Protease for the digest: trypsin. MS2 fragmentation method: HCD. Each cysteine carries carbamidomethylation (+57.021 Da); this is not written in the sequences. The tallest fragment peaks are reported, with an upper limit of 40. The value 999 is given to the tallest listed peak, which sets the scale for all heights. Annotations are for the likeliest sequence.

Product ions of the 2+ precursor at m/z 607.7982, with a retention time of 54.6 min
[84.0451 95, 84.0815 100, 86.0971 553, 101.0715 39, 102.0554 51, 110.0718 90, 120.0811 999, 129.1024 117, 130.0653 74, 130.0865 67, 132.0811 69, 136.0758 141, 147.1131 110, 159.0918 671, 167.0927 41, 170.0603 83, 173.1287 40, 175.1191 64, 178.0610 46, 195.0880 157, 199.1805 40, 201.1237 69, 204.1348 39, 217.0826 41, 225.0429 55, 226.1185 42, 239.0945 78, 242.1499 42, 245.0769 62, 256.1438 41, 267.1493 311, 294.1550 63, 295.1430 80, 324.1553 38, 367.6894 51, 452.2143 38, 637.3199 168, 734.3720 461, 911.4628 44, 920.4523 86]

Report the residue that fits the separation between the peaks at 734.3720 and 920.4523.
The spacing comes out at 186.0803. That corresponds to tryptophan (W), residue mass 186.0793.

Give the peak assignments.
y1 +K = 147.11, y5 = 637.32, y6 +P = 734.37, y6++ = 367.69, y7 +W = 920.45, b2 +FF = 295.14, y1-H2O = 129.10, y1-NH3 = 130.09, y7-NH3++ = 452.21, a2 = 267.15, PPE internal = 324.16, E-H2O immonium = 84.05, K-NH3 immonium = 84.08, E immonium = 102.06, F immonium = 120.08, Y immonium = 136.08, W immonium = 159.09

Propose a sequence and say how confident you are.
FFWPPETYK
How sure: 99%

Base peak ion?
It is F immonium at m/z 120.0811: the immonium ion of phenylalanine.